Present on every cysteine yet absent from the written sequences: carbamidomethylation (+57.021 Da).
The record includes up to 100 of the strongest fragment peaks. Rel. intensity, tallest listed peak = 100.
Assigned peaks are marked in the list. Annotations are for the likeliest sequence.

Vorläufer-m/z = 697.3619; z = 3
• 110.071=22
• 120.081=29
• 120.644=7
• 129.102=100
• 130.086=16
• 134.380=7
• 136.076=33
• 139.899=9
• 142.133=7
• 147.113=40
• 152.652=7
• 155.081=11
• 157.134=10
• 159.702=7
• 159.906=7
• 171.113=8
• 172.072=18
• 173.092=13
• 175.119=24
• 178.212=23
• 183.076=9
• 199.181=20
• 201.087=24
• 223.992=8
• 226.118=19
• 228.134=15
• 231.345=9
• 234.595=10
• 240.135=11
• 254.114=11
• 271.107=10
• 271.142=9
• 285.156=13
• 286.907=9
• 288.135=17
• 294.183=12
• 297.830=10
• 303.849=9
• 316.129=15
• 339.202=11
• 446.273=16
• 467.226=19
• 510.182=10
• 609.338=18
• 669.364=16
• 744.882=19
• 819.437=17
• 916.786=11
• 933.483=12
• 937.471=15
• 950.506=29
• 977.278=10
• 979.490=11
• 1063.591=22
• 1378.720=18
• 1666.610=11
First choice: none found
Precursor neutral mass: 2089.064 Da

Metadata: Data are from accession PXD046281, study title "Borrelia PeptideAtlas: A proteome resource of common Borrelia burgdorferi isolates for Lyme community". The origin of the sample is Borreliella burgdorferi. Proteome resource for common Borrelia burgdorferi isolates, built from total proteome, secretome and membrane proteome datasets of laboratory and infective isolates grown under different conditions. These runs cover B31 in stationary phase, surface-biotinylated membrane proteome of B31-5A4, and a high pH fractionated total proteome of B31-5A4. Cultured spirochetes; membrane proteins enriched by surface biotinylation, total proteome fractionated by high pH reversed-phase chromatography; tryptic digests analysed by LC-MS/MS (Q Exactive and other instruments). Sample conditions: run type: fraction series; strain: B31-5A4; extract: total proteome, high pH reversed-phase fractionation; fraction: fraction 6.